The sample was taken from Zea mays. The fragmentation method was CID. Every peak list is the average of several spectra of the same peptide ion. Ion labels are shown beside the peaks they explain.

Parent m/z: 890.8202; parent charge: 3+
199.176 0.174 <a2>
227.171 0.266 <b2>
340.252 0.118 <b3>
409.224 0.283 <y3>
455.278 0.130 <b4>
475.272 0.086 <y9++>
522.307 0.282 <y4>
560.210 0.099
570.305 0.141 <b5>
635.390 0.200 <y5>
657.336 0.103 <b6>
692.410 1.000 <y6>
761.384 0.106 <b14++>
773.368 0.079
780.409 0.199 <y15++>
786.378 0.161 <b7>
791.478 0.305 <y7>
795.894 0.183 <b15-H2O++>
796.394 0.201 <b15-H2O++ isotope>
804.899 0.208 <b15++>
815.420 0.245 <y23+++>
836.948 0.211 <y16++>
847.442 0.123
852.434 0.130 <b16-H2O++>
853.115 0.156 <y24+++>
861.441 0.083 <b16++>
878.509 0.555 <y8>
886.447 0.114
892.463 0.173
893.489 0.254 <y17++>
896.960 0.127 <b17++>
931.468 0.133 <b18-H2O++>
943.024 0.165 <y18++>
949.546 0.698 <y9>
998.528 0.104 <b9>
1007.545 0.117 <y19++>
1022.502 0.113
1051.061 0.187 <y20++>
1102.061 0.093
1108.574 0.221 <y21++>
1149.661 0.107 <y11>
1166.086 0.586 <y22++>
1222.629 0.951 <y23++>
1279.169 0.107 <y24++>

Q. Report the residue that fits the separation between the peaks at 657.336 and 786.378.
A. Gap: 129.042 | Match: glutamate (E) | Residue mass: 129.043

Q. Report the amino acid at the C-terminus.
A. Arginine (R).

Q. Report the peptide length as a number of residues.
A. Residue count: 25.

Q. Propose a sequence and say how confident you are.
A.
1. IILDDSEVILHSADSIASVGILHPR - very high, 99%